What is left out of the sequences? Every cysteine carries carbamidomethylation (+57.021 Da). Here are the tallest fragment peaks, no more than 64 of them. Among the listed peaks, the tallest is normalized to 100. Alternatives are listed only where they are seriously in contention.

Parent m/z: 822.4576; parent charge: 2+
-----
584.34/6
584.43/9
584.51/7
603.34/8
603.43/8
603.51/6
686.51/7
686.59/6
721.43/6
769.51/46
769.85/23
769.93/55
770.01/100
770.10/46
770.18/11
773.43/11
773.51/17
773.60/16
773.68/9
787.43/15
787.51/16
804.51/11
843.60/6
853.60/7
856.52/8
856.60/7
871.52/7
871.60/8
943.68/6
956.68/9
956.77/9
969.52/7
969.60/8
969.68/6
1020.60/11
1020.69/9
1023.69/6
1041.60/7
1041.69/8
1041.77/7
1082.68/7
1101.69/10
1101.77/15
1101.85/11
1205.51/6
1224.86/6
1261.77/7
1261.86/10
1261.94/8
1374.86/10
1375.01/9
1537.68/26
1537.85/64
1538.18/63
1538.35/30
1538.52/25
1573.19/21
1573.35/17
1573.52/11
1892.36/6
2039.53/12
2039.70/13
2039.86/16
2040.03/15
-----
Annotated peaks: {"603.43": "y6", "773.51": "y8 +GI", "943.68": "y10 +GI", "1101.77": "y12 +GT", "1261.86": "y13 +C", "1374.86": "y14 +I", "871.60": "b9", "1041.69": "b11 +GI", "853.60": "b9-18", "1023.69": "b11-18", "1224.86": "b13-17", "843.60": "a9"}
Call: GIVICGTGIGISIAANK (fairly confident)
Formula: C71H126N20O22S
Mass error: -4.2 ppm
Explained intensity: 11%
Source protein: Ribose 5-phosphate isomerase B (rpiB, A0AAE2EI32)
Precursor neutral mass: 1642.901 Da
Stretches of unproven order: G1-V3, G6-T7, G8-I9, G10-I11, S12-K17

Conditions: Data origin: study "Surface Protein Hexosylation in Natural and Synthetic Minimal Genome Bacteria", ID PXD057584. Species listed for the study: Mycoplasmoides genitalium G37 and Mycoplasma mycoides subsp. capri str. GM12. Stationary-phase cells grown in SP4 with maltose, PBS-washed, osmotically lysed, membranes pelleted at 36,000 x g; Rapigest, reduction/alkylation, trypsin/Lys-C digest, C18 cleanup; nanoLC C18 on Orbitrap Velos Pro, top-18 CID DDA. Sample conditions: strain: JCVI-Syn3A; material: membrane-enriched cell fraction; genotype: synthetic minimal genome; medium: SP4 medium with 3 mg/mL maltose; time: stationary phase; extract: trypsin/Lys-C digest, C18 cleanup. The peptides come from proteins digested with trypsin. Instrument of acquisition: LTQ Orbitrap Velos Pro. Fragment m/z values are accurate only to about 0.5.